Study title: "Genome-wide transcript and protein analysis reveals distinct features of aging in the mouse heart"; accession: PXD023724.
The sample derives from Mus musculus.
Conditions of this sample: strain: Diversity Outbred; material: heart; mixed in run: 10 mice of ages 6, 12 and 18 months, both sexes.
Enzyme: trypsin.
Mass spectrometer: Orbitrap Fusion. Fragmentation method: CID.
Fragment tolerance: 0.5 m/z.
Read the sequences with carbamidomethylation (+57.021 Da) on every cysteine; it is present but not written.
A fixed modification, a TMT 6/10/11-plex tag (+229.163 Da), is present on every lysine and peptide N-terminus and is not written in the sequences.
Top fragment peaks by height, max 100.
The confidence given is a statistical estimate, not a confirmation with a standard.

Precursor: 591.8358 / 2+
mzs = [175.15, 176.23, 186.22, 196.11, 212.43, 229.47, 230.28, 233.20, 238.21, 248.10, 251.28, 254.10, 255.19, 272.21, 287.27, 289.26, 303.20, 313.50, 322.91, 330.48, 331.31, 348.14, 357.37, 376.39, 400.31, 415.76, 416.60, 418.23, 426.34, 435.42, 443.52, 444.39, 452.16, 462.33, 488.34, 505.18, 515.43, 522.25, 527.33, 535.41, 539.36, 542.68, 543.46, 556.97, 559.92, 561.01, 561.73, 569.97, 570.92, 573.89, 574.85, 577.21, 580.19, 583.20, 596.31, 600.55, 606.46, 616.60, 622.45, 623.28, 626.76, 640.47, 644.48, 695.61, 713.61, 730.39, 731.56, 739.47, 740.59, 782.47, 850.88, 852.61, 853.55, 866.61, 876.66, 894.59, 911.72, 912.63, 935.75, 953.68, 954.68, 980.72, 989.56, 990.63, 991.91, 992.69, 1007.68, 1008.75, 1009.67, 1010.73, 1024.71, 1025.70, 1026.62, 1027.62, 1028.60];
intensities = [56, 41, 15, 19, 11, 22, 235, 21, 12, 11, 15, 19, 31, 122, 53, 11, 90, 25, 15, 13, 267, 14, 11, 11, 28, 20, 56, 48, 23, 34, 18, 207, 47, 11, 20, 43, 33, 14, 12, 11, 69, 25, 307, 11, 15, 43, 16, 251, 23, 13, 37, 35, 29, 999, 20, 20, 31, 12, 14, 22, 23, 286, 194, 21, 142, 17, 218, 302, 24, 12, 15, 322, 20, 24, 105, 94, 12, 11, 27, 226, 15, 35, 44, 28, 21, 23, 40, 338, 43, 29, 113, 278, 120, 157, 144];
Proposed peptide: TIVTSYNR
Chance of being right: 0.99
Mods: only the fixed ones; Elemental formula: C49[13C]4H88N13[15N]O16; Theoretical neutral mass: 1181.6607 Da; Cleavages seen: 7 of 7; From protein: Aconitate hydratase, mitochondrial (Aco2, Q99KI0); Residues: 467-474; Order taken from the database: none
Ion assignments: y1 = 175.15 | y2-NH3 = 272.21 | a1 = 303.20 | b1 = 331.31 | b2-H2O = 426.34 | b2 = 444.39 | a3 = 515.43 | y4 = 539.36 | b3 = 543.46 | prec-H2O(2+) = 583.20 | y5-NH3 = 623.28 | y5 = 640.47 | b4 = 644.48 | b5-H2O = 713.61 | b5 = 731.56 | y6 = 739.47 | y6 13C = 740.59 | y7 = 852.61 | y7 13C = 853.55 | a6 = 866.61 | b6-H2O = 876.66 | b6 = 894.59 | b7 = 1008.75 | b7 13C = 1009.67